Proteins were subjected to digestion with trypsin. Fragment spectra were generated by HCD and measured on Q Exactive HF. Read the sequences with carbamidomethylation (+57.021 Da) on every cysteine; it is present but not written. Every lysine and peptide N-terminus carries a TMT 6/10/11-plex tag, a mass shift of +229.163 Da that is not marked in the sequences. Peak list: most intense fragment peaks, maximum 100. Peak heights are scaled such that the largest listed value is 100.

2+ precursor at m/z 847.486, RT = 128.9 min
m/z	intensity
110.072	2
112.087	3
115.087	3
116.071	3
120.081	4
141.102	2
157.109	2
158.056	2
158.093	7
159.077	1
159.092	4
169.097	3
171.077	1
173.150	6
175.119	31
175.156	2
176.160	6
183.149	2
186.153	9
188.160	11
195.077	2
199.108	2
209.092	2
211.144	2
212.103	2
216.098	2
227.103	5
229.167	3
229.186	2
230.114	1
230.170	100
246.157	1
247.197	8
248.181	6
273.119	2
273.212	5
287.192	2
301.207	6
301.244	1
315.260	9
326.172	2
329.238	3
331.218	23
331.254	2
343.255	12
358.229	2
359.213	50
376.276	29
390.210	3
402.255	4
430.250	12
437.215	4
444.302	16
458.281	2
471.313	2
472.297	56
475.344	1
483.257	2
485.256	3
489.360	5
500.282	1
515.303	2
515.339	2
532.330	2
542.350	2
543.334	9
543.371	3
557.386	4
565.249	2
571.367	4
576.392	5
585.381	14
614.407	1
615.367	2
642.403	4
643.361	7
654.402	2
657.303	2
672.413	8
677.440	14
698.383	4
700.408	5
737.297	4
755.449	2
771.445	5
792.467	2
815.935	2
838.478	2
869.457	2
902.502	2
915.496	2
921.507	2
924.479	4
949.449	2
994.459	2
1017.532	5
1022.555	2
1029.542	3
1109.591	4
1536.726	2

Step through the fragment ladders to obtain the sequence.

The precursor, m/z 847.486 with charge state 2+, has neutral mass 1692.957 Da.

From a start of water plus a proton (19.018), the y ions read from the C-terminal end:
y1 376.276: +357.258 = K(+229.16)
y2 489.360: +113.084 = L/I
y3 576.392: +87.032 = S
y4 677.440: +101.048 = T
y5 792.467: +115.027 = D
y6 921.507: +129.040 = E
y7 1022.555: +101.048 = T
y8 1109.591: +87.036 = S
Delta mass, final y ion to intact peptide (MH+): 584.37 = an open gap

The b-ion series, read from the N-terminus, with a start of 1.007 (one proton):
b1 359.213: +358.206 = E with the terminal +229.16
b2 472.297: +113.084 = L/I
b3 585.381: +113.084 = L/I
b4 672.413: +87.032 = S
b6 902.502: +230.089 = a gap (could be E + T, or M + V, in either order)
b7 1017.532: +115.030 = D

With a calculated mass of 1692.955 Da, ELISTEDTSIK is the matched peptide. The masses do not tell L from I, so that choice is not read from the ladders.

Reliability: 99%
Marked peaks: 230.170 (tag ion) | 331.218 (a1) | 359.213 (b1) | 376.276 (y1) | 444.302 (a2) | 472.297 (b2) | 489.360 (y2) | 557.386 (a3) | 576.392 (y3) | 585.381 (b3) | 654.402 (b4-H2O) | 672.413 (b4) | 677.440 (y4) | 755.449 (b5-H2O) | 792.467 (y5) | 838.478 (prec-H2O 2+) | 902.502 (b6) | 921.507 (y6) | 1017.532 (b7) | 1022.555 (y7) | 1109.591 (y8)